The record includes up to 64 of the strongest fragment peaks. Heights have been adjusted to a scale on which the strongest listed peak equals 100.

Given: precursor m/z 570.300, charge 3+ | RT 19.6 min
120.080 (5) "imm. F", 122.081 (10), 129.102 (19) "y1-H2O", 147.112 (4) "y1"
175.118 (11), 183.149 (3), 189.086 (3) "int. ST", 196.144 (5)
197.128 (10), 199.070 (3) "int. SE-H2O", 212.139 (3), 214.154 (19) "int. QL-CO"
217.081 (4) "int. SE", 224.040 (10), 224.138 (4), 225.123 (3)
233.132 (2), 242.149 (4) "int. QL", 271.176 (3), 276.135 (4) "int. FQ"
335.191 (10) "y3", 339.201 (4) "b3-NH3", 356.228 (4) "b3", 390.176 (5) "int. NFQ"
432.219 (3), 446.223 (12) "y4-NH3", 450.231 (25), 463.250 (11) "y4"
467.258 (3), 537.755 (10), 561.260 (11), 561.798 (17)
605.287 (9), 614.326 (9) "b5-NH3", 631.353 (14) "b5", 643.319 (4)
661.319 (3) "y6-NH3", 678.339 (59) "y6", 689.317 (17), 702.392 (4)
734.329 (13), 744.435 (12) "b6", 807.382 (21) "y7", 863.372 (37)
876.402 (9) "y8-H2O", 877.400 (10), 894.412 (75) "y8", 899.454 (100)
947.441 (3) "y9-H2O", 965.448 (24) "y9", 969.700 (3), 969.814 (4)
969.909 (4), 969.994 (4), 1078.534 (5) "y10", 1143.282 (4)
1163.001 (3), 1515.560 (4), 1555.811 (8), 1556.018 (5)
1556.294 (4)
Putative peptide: LKNFQLASESQQSTK
Confidence in the match: confident, 99%
Alternative assignments: none found
Formula: C73H121N21O26; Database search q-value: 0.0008; Precursor neutral mass: 1707.878 Da; Order not shown by the fragments: L1-N3, F4-Q5, S10-Q11, S13-T14

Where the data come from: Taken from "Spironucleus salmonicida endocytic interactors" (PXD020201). This sample is of Spironucleus salmonicida origin. The sample: extract: native anti-HA co-immunoprecipitation eluate. enzyme=trypsin. Mass spectrometer used: Orbitrap Fusion Lumos.